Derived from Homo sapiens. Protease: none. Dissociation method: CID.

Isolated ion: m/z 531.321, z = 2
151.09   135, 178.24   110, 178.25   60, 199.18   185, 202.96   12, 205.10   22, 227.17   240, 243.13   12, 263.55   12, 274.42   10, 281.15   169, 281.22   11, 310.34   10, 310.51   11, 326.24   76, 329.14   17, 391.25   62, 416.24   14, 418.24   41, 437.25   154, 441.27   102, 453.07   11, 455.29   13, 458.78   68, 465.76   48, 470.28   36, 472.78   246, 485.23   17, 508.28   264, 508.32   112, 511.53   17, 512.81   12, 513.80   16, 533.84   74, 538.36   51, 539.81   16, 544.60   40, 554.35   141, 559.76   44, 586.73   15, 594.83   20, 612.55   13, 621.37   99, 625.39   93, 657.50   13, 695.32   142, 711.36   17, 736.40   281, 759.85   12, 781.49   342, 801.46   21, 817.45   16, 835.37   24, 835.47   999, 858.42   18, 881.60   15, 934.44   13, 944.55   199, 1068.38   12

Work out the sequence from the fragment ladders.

With a charge of 2+, the precursor at m/z 531.321 amounts to 1060.627 Da as a neutral molecule.

The y series goes from the C-terminus, and its starting value is water plus a proton (19.018):
y2 281.15: +262.13 = a gap, perhaps V + Y
y3 437.25: +156.10 = R
y4 508.28: +71.03 = A
y5 621.37: +113.09 = L/I
y6 736.40: +115.03 = D
y7 835.47: +99.07 = V
Mass difference, last y ion to MH+: 226.16 = a gap consistent with L/I + L/I

The b ladder begins at 1.007 (a proton) and is read from the N-terminus:
b2 227.17: +226.16 = a gap consistent with L/I + L/I
b3 326.24: +99.07 = V
b4 441.27: +115.03 = D
b5 554.35: +113.08 = L/I
b6 625.39: +71.04 = A
b7 781.49: +156.10 = R
b8 944.55: +163.06 = Y
From the final b ion to the full peptide (MH+, water subtracted): 99.07 = V

That gives [gap 226.16]VDLARYV; these steps do not settle the rest. L = Leu or Ile.

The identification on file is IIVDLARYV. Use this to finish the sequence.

II accounts for the 226.16 gap (calc. 226.168).
Whole peptide: calculated 1060.628 Da, measured 1060.627.

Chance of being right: 99%
Fragment annotation: 199.18: a2 | 227.17: b2 | 281.15: y2 | 326.24: b3 | 391.25: b7^2+ | 418.24: y7^2+ | 437.25: y3 | 441.27: b4 | 472.78: b8^2+ | 508.28: y4 | 554.35: b5 | 621.37: y5 | 625.39: b6 | 736.40: y6 | 781.49: b7 | 817.45: y7-H2O | 835.47: y7 | 944.55: b8